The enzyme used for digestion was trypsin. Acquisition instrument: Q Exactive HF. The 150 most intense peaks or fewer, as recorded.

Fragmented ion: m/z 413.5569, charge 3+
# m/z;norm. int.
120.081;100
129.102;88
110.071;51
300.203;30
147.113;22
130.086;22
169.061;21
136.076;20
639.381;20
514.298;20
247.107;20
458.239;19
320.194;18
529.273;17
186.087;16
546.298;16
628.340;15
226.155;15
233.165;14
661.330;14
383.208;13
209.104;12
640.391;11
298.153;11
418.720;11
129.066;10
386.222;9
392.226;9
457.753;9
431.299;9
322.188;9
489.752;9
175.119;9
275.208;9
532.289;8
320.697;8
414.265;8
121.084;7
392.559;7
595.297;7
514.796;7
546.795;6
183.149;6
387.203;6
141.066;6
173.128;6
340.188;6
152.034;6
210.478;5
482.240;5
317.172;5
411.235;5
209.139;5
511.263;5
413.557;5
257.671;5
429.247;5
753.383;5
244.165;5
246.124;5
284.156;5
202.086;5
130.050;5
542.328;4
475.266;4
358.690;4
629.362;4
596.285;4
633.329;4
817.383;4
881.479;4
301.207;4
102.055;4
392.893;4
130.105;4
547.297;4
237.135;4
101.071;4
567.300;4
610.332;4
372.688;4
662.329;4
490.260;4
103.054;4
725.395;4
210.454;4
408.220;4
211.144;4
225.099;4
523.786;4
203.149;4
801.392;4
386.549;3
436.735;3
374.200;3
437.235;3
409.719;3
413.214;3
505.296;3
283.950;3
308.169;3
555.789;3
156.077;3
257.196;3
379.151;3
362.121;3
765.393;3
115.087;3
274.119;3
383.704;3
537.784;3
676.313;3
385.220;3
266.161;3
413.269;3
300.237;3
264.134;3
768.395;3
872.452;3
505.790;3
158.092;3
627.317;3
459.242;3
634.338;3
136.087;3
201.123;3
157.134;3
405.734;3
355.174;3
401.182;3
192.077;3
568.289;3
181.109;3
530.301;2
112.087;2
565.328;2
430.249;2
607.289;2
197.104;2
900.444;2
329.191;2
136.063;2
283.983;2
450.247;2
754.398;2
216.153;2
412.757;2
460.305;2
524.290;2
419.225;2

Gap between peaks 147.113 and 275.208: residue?
A difference of 128.095 is observed; it matches lysine (K), residue mass 128.095.

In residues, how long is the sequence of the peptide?
Residues: 10.

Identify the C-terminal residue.
Lysine (K)

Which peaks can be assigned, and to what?
147.113: y1
275.208: y2
431.299: y4
216.153: y4^2
489.752: y8^2
546.298: y9^2
532.289: b4
661.330: b5
129.102: y1-H2O
130.086: y1-NH3
257.196: y2-H2O
457.753: y8-CH4SO^2
514.298: y9-CH4SO^2
801.392: b7-CH4SO
233.165: a2
392.226: precursor-CH4SO^3
413.557: precursor^3
385.220: LRD internal
102.055: E immonium
112.087: R-NH3 immonium
120.081: F immonium
121.084: F immonium isotope
130.105: y1-H2O isotope
392.559: precursor-CH4SO^3 isotope
392.893: precursor-CH4SO^3 2nd isotope
514.796: y9-CH4SO^2 isotope
546.795: y9^2 isotope
547.297: y9^2 2nd isotope
662.329: b5 isotope

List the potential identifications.
1. FLRDEM[+15.9949]GVKK (99%)

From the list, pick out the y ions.
y1, y2, y4, y8 and y9.